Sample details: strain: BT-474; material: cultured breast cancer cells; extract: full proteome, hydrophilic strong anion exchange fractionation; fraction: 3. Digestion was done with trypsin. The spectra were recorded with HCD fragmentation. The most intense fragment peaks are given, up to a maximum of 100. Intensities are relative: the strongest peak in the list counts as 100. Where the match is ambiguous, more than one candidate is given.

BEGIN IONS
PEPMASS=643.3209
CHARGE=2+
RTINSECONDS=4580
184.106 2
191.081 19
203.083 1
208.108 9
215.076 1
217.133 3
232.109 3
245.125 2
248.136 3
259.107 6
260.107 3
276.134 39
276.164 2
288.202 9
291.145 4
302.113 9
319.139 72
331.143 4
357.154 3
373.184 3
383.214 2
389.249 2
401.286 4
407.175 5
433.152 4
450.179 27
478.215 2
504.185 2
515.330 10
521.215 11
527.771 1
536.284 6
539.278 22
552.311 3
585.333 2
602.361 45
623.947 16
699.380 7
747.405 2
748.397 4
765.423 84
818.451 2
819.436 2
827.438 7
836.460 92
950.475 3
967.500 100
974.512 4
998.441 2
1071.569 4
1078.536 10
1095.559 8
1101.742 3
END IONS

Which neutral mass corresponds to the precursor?
The expression (m/z − 1.00728) × 2 evaluates to 1284.627 Da.

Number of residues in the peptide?
It has 10 residues.

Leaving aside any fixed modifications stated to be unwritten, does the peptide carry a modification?
Yes: carbamylation on the N-terminus.

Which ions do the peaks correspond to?
191.081 b_1 | 203.083 internal-MA | 232.109 internal-QM-CO | 260.107 internal-QM | 288.202 y_2 | 291.145 a_2 | 302.113 b_2-NH3 | 319.139 b_2 | 331.143 internal-QMA | 383.214 y_6++ | 401.286 y_3 | 433.152 b_3-NH3 | 450.179 b_3 | 504.185 b_4-NH3 | 515.330 y_4 | 521.215 b_4 | 539.278 y_9-H2O++ | 585.333 y_5-NH3 | 602.361 y_5 | 748.397 y_6-NH3 | 765.423 y_6 | 818.451 y_7-H2O | 819.436 y_7-NH3 | 836.460 y_7 | 950.475 y_8-NH3 | 967.500 y_8 | 998.441 b_8 | 1078.536 y_9-NH3 | 1095.559 y_9

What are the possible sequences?
(+43.01)-FQMAYSNLLR (prob. 0.99)

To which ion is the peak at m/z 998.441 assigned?
It is b_8 at m/z 998.441: the first 8 residues (FQMAYSNL), charge 1+.

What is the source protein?
Signal recognition particle 14 kDa protein (SRP14, P37108), residues 79 to 88.